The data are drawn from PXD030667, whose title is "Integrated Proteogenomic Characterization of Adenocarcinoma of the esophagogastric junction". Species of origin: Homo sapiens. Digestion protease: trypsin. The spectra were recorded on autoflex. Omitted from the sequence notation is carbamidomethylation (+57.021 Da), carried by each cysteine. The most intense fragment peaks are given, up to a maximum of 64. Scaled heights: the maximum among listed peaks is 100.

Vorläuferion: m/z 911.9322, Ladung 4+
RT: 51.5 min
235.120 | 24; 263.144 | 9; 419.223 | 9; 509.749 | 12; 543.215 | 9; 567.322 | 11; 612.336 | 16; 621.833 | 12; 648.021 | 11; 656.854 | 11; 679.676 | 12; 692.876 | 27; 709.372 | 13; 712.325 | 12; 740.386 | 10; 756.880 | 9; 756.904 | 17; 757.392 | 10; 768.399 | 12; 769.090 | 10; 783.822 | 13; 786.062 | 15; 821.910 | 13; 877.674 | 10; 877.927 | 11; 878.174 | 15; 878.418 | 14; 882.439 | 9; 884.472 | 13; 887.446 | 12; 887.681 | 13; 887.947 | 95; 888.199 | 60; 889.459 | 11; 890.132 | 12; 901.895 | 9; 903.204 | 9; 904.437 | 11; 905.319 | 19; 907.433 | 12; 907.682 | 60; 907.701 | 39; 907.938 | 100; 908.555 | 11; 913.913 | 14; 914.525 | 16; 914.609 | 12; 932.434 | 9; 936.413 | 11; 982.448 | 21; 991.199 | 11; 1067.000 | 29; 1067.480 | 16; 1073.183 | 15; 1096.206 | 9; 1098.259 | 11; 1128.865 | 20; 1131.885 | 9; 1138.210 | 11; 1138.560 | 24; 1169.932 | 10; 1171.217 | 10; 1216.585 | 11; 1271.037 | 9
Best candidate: unknown